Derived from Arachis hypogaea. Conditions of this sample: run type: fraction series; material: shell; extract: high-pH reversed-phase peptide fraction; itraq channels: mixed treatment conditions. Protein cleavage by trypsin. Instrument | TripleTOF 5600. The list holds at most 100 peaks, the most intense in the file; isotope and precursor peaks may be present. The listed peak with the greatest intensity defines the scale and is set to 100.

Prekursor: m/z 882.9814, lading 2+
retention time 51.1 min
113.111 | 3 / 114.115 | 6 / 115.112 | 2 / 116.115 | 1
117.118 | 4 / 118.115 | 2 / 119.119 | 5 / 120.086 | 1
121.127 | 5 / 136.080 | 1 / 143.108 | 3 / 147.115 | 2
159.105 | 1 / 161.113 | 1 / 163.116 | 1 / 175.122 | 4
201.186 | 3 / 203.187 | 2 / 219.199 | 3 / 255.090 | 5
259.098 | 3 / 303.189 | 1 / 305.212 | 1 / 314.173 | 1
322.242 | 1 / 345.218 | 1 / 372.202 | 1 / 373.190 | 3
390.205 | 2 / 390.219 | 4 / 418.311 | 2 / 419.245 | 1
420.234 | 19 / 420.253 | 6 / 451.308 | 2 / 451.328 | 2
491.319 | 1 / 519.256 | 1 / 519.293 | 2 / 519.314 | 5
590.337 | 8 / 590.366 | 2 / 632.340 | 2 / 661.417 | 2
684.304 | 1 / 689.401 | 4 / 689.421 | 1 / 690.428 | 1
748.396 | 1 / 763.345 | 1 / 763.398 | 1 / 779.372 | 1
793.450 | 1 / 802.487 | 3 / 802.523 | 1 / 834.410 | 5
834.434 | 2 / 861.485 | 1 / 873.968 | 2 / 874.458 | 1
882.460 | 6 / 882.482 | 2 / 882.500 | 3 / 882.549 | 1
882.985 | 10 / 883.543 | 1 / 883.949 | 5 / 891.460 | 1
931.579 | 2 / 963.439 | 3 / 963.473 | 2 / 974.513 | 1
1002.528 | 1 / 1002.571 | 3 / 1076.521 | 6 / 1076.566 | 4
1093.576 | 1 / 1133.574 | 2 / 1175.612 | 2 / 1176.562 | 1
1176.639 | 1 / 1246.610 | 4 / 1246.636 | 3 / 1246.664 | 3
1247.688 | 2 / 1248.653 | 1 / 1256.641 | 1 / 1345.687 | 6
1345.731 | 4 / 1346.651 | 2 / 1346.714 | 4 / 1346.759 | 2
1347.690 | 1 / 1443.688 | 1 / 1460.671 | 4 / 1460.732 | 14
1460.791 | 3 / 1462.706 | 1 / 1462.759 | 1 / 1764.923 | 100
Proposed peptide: (+304.21)-DVAVLEAMLESGAR (very high)
Modifications: an iTRAQ 8-plex tag on the N-terminus
Molecular formula: C68[13C]7H129N20[15N]O25S
Explained intensity: 28%
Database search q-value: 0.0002
Protein match: Gfo/Idh/MocA-like oxidoreductase N-terminal domain-containing protein (Ahy_B03g066648, A0A445A4K3)
Observed mass: 1763.948 Da
Order taken from the database: G12-A13
Ions assigned: reporter ion (113.111), reporter ion (114.115), reporter ion (115.112), reporter ion (116.115), reporter ion (117.118), reporter ion (118.115), reporter ion (119.119), y1 (175.122), cleaved tag (305.212), y4-H2O (372.202), y4-NH3 (373.190), y4 (390.205), b1 (420.234), a2 (491.319), y5 (519.256), b2 (519.314), b3 (590.337), y6 (632.340), a4 (661.417), b4 (689.421), b5 (802.487), y8 (834.410), precursor-H2O++ (873.968), precursor-NH3++ (874.458), y9 (963.473), b7 (1002.571), y10 (1076.521), y11 (1175.612), y12 (1246.636), y13 (1345.731), b11 (1462.759)